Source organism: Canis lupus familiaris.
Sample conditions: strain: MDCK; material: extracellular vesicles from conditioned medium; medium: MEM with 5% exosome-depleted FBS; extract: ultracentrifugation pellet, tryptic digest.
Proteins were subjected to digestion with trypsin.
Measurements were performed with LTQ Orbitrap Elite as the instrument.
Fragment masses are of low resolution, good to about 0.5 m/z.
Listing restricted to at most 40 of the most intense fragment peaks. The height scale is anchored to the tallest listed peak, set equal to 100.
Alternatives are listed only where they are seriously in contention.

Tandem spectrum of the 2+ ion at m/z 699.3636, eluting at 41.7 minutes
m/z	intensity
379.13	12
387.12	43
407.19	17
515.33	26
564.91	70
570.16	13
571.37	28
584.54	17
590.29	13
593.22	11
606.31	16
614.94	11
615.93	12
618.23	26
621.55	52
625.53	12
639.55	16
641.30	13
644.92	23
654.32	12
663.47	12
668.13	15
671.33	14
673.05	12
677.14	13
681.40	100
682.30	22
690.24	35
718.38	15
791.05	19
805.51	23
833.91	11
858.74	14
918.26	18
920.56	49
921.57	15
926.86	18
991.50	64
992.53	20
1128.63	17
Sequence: GVLHADSQSQSLR
How sure: 99%
Competing matches: none
PTMs: none | Molecular formula: C57H96N20O21 | Monoisotopic mass: 1396.7059 Da | Error: +4.8 ppm | Share of listed intensity explained: 42% | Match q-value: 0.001 | Order not fixed by the main ion series: G1-V2, S9-R13
Fragment matches: b4 (407.19); y10^2 (564.91); y5 (590.29); b6 (593.22); y11^2 (621.55); precursor-H2O^2 (690.24); y6 (718.38); y7 (805.51); y8 (920.56); y8+i (921.57); y9 (991.50); y9+i (992.53); y10 (1128.63)